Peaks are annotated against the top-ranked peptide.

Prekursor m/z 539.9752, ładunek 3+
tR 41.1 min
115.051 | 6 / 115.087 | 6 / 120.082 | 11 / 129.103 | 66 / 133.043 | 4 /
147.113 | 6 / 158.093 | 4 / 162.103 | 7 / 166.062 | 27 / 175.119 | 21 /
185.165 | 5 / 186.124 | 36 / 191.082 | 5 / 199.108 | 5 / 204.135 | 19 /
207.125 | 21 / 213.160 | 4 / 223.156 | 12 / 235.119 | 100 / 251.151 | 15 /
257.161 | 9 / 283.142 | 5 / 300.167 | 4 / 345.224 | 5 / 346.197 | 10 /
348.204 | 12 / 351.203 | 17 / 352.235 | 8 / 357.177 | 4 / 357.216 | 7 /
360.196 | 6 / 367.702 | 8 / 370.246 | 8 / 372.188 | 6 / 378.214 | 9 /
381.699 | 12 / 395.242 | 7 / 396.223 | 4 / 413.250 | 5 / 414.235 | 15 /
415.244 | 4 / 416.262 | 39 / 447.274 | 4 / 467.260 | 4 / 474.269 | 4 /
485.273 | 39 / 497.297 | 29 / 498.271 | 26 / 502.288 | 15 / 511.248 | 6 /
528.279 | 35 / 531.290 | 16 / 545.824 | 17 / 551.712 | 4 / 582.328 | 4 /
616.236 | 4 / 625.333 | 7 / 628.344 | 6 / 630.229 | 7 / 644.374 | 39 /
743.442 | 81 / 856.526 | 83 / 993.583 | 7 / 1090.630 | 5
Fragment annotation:
175.119,y1 +R
416.262,y3 +QL
531.290,y4 +D
644.374,y5 +L
743.442,y6 +V
856.526,y7 +L
993.583,y8 +H
497.297,y8 2+
1090.630,y9 +P
545.824,y9 2+
115.051,b1 +[+43.0058]-A
300.167,b3 +GK
413.250,b4 +L
528.279,b5 +D
625.333,b6 +P
381.699,b7 2+ +H
158.093,y1-NH3
283.142,b3-NH3
395.242,b4-H2O
396.223,b4-NH3
511.248,b5-NH3
185.165,LV-CO internal
186.124,GK internal
207.125,PH-CO internal
213.160,LV internal
223.156,HL-CO internal
235.119,PH internal
251.151,HL internal
348.204,PHL internal
357.177,LDQ internal
357.216,KLD internal
414.235,GKLD internal
447.274,PHLV internal
Putative peptide: [+43.0058]-AGKLDPHLVLDQLR 0.99
Mods: carbamylation on the N-terminus | Formula: C71H120N22O21 | Mass error: +2.4 ppm | Explained intensity: 65% | Bonds covered: 11 of 13 | Measured neutral mass: 1616.904 Da | Order not fixed by the main ion series: G2-K3, Q12-L13

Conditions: The sample under study is from Homo sapiens. Conditions of this sample: material: lung tissue; clinical group: lung squamous cell carcinoma tumor; method: label-free LC-MS/MS, Q Exactive, basic reversed-phase fractionation; fraction: bRPLC fraction 04. Protein cleavage by trypsin. Dissociation method: HCD.